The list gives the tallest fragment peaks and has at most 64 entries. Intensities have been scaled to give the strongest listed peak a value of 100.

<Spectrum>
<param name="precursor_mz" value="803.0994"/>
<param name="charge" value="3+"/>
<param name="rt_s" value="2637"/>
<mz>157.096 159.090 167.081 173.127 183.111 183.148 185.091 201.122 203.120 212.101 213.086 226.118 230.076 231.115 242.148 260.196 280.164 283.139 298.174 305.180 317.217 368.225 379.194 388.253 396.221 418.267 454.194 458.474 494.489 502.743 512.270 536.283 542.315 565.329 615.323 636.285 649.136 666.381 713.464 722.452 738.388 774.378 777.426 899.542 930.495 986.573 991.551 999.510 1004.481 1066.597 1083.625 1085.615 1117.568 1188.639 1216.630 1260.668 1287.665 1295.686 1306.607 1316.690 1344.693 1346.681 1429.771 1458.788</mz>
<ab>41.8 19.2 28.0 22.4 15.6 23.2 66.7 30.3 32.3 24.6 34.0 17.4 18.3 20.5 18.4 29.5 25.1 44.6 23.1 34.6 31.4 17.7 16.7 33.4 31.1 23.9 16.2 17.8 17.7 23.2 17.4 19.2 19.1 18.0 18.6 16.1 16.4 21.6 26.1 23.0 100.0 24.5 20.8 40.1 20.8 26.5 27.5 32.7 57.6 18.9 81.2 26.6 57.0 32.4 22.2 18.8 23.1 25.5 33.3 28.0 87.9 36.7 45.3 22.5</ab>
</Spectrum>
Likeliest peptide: LPGQLVFEDLPDPSWISRPLK
Probability: 0.90
Calculated monoisotopic mass: 2406.2947 Da
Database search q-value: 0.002
Neutral mass: 2406.276 Da
Stretches of unproven order: L1-Q4, L5-D9, L10-D12, I16-P19, L20-K21
Assignments: {"159.09": "immonium W", "183.15": "a2", "260.20": "y2", "283.14": "PGQ internal", "368.23": "a4", "379.19": "b4-NH3", "396.22": "b4", "542.32": "y9++", "713.46": "y6", "899.54": "y7", "986.57": "y8", "999.51": "b9", "1066.60": "y9-NH3", "1083.63": "y9"}

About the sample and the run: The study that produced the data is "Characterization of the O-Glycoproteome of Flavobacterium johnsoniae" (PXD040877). The sample originates from Flavobacterium johnsoniae UW101. Conditions of this sample: strain: UW101; material: soluble fraction; extract: SDS-PAGE gel bands, trypsin digest. Digestion of the proteins employed trypsin. Instrument of acquisition: Orbitrap Fusion Lumos.